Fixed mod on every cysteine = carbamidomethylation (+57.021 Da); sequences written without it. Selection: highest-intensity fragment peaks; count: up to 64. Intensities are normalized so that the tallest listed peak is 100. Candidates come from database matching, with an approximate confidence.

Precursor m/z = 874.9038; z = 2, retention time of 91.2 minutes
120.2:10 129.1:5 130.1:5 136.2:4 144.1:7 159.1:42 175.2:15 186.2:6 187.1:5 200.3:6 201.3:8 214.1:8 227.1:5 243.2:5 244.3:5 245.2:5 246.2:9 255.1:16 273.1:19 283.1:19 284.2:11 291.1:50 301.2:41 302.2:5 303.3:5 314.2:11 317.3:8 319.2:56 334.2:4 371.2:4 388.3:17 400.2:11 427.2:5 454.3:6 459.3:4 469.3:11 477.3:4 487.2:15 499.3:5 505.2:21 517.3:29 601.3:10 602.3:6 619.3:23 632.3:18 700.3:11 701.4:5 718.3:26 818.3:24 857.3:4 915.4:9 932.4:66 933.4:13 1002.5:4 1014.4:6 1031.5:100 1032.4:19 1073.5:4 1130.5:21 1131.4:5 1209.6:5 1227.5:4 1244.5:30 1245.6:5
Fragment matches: 1031.5 (y9), 932.4 (y8), 319.2 (b2), 291.1 (a2), 159.1 (immonium W), 301.2 (b2-H2O), 1244.5 (y11), 517.3 (y5), 718.3 (b5), 818.3 (y7), 619.3 (b4), 1130.5 (y10), 505.2 (b3), 1032.4 (y9 isotope), 632.3 (y6), 388.3 (y4), 487.2 (b3-H2O), 175.2 (y1), 933.4 (y8 isotope), 700.3 (b5-H2O), 120.2 (immonium F), 601.3 (b4-H2O), 915.4 (y8-NH3), 246.2 (y2), 317.3 (y3), 144.1 (a1), 1014.4 (y9-NH3), 499.3 (y5-H2O), 1245.6 (y11 isotope), 1131.4 (y10 isotope), 477.3 (a3), 371.2 (y4-NH3), 1227.5 (y11-NH3)
Interpretation: (ac)-EFWNVVNWDEAAAR - 55%; alternatively something unlisted - 45%

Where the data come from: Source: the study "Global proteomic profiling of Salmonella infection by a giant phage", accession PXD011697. Recorded for this sample: organism: Salmonella enterica serovar Typhimurium; material: cells; medium: M9CA medium with glucose. For digestion, trypsin was used. Which instrument? Orbitrap Fusion Lumos. Fragment masses are of low resolution, good to about 0.5 m/z.